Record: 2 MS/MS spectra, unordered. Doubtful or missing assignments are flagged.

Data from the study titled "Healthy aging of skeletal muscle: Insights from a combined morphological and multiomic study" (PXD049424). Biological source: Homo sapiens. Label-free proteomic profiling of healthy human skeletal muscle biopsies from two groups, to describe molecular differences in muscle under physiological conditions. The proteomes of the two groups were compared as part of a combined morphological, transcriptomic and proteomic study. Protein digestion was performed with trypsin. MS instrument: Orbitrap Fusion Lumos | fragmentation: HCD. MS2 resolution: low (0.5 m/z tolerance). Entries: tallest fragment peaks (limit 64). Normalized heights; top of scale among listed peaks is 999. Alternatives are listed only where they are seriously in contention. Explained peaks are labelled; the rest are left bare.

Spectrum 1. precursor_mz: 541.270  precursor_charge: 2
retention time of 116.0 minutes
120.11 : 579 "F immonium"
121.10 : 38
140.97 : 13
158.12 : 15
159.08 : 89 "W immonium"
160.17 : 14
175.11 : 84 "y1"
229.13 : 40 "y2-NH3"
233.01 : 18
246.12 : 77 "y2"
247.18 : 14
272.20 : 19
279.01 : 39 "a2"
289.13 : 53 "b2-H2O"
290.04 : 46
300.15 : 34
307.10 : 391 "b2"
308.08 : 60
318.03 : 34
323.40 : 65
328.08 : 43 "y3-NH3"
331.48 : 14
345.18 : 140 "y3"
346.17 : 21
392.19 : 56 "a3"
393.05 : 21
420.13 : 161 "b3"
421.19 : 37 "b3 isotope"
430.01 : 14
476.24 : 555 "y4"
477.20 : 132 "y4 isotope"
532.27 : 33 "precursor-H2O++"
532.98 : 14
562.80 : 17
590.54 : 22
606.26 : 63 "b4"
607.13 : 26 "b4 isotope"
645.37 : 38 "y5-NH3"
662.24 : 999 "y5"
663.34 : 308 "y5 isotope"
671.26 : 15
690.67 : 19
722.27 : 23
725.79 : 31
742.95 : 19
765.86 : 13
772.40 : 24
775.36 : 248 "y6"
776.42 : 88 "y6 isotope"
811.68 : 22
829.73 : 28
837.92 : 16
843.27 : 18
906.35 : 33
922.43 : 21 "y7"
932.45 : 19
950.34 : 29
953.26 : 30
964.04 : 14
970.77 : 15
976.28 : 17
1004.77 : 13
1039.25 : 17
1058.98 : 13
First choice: [Formyl]-MFLWMVAR
How sure: 80%
Alternative assignments: none

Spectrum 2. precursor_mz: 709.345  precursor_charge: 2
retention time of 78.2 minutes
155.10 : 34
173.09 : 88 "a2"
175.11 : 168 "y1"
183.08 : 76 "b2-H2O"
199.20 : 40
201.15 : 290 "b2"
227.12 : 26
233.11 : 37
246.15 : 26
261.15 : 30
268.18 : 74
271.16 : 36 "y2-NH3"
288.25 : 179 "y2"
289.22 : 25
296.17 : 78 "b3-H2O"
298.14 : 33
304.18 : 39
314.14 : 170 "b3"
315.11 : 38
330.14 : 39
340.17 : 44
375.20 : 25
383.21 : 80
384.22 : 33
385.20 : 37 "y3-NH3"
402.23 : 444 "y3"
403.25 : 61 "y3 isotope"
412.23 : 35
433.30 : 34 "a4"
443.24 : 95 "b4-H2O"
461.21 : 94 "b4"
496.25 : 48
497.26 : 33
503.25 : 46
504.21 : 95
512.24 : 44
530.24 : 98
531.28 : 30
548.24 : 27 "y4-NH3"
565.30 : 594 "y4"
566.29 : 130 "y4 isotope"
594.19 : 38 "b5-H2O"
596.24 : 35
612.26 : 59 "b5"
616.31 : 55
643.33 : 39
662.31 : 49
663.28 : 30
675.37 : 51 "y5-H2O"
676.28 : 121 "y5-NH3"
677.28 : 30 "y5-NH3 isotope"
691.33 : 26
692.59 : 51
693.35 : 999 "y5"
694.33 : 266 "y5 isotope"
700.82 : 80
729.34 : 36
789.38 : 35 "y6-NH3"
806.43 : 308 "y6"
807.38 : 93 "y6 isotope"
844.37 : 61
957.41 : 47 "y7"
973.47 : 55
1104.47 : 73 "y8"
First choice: EAIFC[Trioxidation]IQYNIR
How sure: 90%
Alternative assignments: none
PTMs: trioxidation on C5 | Protein match: Myosin-2 (MYH2, Q9UKX2) | Taxon: Homo sapiens | Stretches of unproven order: E1-A2